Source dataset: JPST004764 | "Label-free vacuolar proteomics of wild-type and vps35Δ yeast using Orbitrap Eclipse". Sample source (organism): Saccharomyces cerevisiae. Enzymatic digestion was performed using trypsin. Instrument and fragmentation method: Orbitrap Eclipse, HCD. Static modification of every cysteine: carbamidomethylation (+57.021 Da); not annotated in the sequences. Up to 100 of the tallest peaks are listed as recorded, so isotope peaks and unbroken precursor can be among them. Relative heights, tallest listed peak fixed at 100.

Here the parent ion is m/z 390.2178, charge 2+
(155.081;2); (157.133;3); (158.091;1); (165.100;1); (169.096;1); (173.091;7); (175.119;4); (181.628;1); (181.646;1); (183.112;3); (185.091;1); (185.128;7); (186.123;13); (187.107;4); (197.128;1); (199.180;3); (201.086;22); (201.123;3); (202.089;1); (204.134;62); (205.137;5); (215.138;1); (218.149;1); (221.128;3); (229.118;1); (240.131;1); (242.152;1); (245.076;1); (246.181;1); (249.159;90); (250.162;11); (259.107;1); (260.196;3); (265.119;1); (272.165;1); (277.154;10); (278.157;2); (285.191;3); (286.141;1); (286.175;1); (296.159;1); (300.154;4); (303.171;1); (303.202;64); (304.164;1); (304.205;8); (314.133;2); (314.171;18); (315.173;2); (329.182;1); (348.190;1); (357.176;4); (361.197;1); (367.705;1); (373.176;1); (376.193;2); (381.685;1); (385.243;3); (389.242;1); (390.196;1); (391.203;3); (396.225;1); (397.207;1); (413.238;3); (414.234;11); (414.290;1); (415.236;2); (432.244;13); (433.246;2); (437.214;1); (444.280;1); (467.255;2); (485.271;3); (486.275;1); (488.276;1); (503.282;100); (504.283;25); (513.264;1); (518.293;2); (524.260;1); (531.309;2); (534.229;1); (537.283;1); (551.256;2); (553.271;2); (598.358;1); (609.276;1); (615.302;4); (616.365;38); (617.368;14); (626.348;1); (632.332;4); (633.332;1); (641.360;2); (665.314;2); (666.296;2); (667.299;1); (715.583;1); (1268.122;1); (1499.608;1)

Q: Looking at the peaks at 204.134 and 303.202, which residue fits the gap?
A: The residue matching the gap of 99.068 is valine (V), residue mass 99.068.

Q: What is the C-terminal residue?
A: Lysine (K)

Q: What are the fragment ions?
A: 204.134 is y2 +GK | 303.202 is y3 +V | 432.244 is y4 +E | 503.282 is y5 +A | 616.365 is y6 +L | 277.154 is b2 +YL | 348.190 is b3 +A | 186.123 is y2-H2O | 187.107 is y2-NH3 | 285.191 is y3-H2O | 286.175 is y3-NH3 | 414.234 is y4-H2O | 485.271 is y5-H2O | 598.358 is y6-H2O | 249.159 is a2 | 157.133 is int(LA-CO) | 173.091 is int(AE-CO) | 185.128 is int(LA) | 201.086 is int(AE) | 201.123 is int(EV-CO) | 229.118 is int(EV) | 286.141 is int(EVG) | 296.159 is int(LAE-H2O) | 300.154 is int(AEV) | 314.171 is int(LAE) | 357.176 is int(AEVG) | 413.238 is int(LAEV) | 202.089 is int(AE) iso1 | 205.137 is y2 iso1 | 250.162 is a2 iso1 | 278.157 is b2 iso1 | 304.205 is y3 iso1 | 315.173 is int(LAE) iso1 | 415.236 is y4-H2O iso1 | 433.246 is y4 iso1 | 486.275 is y5-H2O iso1 | 504.283 is y5 iso1 | 617.368 is y6 iso1

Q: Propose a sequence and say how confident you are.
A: YLAEVGK
Match confidence: confident

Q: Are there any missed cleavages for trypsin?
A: No site was missed.

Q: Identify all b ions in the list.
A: b2 and b3.

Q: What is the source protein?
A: High-affinity hexose transporter HXT6 (HXT6, P39003), residues 262 to 268; number of other genes with the same peptide: 1.

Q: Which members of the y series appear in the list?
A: y2, y3, y4, y5 and y6.